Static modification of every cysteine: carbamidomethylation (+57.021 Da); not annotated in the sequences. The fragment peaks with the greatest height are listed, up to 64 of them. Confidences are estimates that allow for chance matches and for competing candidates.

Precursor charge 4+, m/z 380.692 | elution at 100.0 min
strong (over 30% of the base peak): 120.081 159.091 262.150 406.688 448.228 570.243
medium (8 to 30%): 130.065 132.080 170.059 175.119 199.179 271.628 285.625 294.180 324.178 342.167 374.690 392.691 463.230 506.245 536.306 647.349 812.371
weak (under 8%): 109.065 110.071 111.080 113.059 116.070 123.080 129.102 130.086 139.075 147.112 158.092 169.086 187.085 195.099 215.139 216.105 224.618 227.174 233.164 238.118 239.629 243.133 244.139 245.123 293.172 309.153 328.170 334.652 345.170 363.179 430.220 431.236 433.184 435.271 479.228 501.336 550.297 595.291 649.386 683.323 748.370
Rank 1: M(ox)REHLELFWSR
Probability correct: 99%
PTMs: oxidation on M1 | Elemental formula: C68H102N20O18S | Share of listed intensity explained: 69% | Backbone bonds with an ion: 8 of 10 | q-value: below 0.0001 | Order not fixed by the main ion series: M1-E3
Annotation: 110.07 immonium H, 120.08 immonium F, 158.09 y1-NH3, 159.09 immonium W, 175.12 y1, 215.14 int. LE-CO, 216.11 y3-NH3^2+, 224.62 y3^2+, 243.13 int. LE, 244.14 y2-H2O, 245.12 y2-NH3, 262.15 y2, 285.63 b4^2+, 309.15 b7^3+, 342.17 b5^2+, 406.69 b6^2+, 430.22 y3-H2O, 433.18 b3, 448.23 y3, 463.23 b7^2+, 506.25 b4-CH4SO, 570.24 b4, 595.29 y4, 683.32 b5, 748.37 b6-CH4SO, 812.37 b6

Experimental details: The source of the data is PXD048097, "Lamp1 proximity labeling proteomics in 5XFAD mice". Organism of origin: Mus musculus. Recorded for this sample: treatment: proximity labeling with Lamp1 bait. Enzymatic digestion was performed using trypsin. Fragmentation: HCD; instrument: Q Exactive.